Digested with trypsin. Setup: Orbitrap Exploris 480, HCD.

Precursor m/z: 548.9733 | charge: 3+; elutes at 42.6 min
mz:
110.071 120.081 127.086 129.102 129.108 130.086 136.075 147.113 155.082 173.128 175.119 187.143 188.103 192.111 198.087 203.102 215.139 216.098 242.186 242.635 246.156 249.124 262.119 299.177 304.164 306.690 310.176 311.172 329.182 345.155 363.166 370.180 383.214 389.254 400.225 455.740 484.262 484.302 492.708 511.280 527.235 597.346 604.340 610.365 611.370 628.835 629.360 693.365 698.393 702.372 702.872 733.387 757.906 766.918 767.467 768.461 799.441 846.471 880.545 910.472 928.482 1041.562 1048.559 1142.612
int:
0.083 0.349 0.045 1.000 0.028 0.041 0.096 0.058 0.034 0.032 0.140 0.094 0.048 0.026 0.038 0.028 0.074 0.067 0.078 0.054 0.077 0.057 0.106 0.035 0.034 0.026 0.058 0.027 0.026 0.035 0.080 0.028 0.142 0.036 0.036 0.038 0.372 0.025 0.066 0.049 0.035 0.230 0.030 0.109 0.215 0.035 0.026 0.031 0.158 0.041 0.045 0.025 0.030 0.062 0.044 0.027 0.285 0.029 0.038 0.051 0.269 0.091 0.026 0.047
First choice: IKFNTLETTLTHAR
Estimated confidence: confident, 99%
Mods: none
Formula: C73H121N21O22
Explained intensity: 62%
Bond coverage: 13 of 13
Neutral mass: 1643.898 Da
Stretches of unproven order: none
Peak assignments: y4 (484.26); imm F (120.08); y7 (799.44); y8 (928.48); y5 (597.35); y6 (698.39); y3 (383.21); y1 (175.12); FN internal (262.12); TL-CO internal (187.14); y9 (1041.56); imm H (110.07); FNT internal (363.17); b2 (242.19); y2 (246.16); TL internal (215.14); NT internal (216.10); y4^2 (242.64); y8-H2O (910.47); y13^3 (511.28); NT-CO internal (188.10); y10 (1142.61); y12^2 13C (702.87); y12^2 (702.37); y8-H2O^2 (455.74); NT-H2O internal (198.09); b3 (389.25); y7^2 (400.23); y11^2 (628.84); FNT-H2O internal (345.16); y5^2 (299.18); y12-H2O^2 (693.37); y13-NH3^2 (757.91); b5 (604.34); b7 (846.47); TT internal (203.10); NTL-H2O internal (311.17); b9 (1048.56); NTL internal (329.18); y3^2 (192.11)